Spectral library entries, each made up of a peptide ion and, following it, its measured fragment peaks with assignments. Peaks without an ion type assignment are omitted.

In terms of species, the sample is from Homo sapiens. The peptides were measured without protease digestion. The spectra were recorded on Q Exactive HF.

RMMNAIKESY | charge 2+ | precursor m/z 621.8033
> 86.097 196 = immonium L/I
> 102.056 30 = immonium E
> 136.076 187 = immonium Y
> 182.082 237 = y1+
> 240.135 38 = int. KE-H2O
> 258.145 23 = int. KE
> 269.113 87 = y2+
> 345.179 29 = int. KES
> 380.146 32 = y3-H2O+
> 526.252 127 = y4+
> 531.266 187 = b9++
> 533.233 93 = b4+
> 604.270 278 = b5+
> 612.800 41 = precursor-H2O++
> 689.358 397 = a6+
> 717.356 999 = b6+
> 845.452 390 = b7+
> 946.495 34 = a8+
> 956.485 350 = b8-H2O+
> 974.490 623 = b8+
Estimated confidence: 99%